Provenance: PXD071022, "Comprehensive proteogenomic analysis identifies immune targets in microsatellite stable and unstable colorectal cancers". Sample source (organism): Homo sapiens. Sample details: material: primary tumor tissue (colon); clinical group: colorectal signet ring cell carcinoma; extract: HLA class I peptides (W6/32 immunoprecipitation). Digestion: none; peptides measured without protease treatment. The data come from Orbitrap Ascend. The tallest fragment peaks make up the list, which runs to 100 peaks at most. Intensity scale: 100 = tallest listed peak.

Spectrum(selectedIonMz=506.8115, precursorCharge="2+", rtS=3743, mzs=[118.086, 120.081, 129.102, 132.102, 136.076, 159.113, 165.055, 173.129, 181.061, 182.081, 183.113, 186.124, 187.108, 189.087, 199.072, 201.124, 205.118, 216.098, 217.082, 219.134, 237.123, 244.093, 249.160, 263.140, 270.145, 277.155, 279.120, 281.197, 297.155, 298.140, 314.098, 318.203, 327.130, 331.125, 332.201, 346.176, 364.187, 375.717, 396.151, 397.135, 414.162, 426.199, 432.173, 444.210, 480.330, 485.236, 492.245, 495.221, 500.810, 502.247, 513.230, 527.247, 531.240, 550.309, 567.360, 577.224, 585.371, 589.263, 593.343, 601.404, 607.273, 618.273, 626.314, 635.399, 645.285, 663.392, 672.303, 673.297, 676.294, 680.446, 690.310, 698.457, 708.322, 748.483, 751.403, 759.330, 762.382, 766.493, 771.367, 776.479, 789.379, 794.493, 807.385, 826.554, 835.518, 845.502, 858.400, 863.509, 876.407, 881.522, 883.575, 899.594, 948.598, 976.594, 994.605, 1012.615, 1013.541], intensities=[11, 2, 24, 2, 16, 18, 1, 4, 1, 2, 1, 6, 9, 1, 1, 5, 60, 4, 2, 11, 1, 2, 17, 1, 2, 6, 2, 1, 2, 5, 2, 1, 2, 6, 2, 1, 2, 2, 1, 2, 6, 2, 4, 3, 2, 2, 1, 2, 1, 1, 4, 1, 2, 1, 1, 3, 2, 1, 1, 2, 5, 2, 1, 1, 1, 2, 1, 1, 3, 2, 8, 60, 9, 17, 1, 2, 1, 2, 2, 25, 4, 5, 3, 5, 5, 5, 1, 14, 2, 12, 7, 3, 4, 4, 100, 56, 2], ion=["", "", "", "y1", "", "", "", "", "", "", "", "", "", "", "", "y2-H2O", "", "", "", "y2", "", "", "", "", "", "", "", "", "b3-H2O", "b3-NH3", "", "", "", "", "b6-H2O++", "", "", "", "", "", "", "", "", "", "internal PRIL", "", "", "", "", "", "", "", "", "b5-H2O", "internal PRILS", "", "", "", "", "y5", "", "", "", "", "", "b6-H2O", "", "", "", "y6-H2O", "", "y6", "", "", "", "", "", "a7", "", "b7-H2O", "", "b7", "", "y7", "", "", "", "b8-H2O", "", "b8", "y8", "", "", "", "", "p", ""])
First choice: EGKPRILSL, probability 0.99
PTMs: none
Chemical formula: C45H81N13O13
Monoisotopic mass: 1011.6077 Da
Precursor error: +0.8 ppm
Explained intensity: 34%
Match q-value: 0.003
Protein: AT-rich interactive domain-containing protein 5B (ARID5B, Q14865)